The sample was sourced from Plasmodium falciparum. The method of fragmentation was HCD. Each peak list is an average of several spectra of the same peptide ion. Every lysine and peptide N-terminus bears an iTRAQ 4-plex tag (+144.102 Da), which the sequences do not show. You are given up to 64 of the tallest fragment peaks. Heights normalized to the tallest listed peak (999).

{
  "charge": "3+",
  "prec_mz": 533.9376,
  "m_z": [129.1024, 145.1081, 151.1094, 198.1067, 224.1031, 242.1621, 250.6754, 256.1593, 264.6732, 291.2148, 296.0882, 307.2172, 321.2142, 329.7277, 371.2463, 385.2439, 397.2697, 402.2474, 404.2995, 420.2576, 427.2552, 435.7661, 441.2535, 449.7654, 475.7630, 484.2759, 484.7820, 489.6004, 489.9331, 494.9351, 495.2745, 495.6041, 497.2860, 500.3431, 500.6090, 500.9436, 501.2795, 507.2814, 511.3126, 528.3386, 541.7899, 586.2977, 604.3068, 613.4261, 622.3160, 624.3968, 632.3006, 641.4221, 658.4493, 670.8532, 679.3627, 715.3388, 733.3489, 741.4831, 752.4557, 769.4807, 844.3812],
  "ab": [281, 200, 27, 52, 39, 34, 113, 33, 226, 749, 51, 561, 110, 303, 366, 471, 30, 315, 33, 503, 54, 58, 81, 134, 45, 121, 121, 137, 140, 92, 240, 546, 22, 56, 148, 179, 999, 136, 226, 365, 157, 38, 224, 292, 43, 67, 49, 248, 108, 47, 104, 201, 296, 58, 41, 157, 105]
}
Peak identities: 291.21 = y1 +K | 420.26 = y2 +E | 151.11 = b1^2+ +R | 528.34 = b3 +LN | 264.67 = b3^2+ | 641.42 = b4 +L | 321.21 = b4^2+ | 769.48 = b5 +Q | 385.24 = b5^2+ | 449.77 = b6^2+ +E | 402.25 = y2-H2O | 604.31 = y4-H3PO4 | 733.35 = y5-H3PO4 | 397.27 = b2-NH3 | 511.31 = b3-NH3 | 256.16 = b3-NH3^2+ | 624.40 = b4-NH3 | 752.46 = b5-NH3 | 441.25 = b6-NH3^2+ | 484.28 = b7-H3PO4^2+ | 541.79 = b8-H3PO4^2+ | 500.34 = a3 | 613.43 = a4 | 741.48 = a5 | 501.28 = prec-H3PO4^3+ | 145.11 = whole tag | 484.78 = b7-H3PO4^2+ isotope
Candidate sequences: {"RLNLQES[Phospho]DEK": "almost certain"}
Mods: phosphorylation on S7; Formula: C58[13C]6H111N18[15N]2O25P; Monoisotopic mass: 1598.7909 Da; Cleavages seen: 7 of 9; Order not fixed by the main ion series: L2-N3, S7-D8